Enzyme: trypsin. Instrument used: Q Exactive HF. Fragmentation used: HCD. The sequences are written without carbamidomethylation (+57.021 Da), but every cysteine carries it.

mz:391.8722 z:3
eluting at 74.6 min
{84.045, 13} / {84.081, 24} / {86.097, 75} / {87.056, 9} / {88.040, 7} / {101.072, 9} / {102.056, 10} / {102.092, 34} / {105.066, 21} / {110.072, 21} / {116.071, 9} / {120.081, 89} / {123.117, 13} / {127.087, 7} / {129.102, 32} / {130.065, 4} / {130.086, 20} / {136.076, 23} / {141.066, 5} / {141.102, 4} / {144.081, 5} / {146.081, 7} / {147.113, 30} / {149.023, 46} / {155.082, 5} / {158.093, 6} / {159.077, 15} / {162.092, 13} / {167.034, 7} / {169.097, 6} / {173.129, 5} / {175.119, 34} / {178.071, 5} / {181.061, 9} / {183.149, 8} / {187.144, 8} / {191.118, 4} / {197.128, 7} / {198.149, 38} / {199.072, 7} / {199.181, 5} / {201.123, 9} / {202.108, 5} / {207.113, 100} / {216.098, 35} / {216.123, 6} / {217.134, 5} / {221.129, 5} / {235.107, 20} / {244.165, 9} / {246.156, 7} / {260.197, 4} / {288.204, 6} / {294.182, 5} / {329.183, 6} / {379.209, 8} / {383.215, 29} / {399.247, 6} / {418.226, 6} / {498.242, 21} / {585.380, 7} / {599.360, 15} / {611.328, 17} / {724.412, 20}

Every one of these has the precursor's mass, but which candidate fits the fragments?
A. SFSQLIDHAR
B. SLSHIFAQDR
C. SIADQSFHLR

Select A (SFSQLIDHAR).

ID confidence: 99%
Labelled peaks: 175.12 = y1 +R | 246.16 = y2 +A | 383.22 = y3 +H | 498.24 = y4 +D | 611.33 = y5 +I | 724.41 = y6 +L | 235.11 = b2 +SF | 158.09 = y1-NH3 | 418.23 = y7-NH3++ | 207.11 = a2 | 216.10 = internal SQ | 329.18 = internal SQL | 84.05 = Q-NH3 immonium | 86.10 = L/I immonium | 88.04 = D immonium | 101.07 = Q immonium | 110.07 = H immonium | 120.08 = F immonium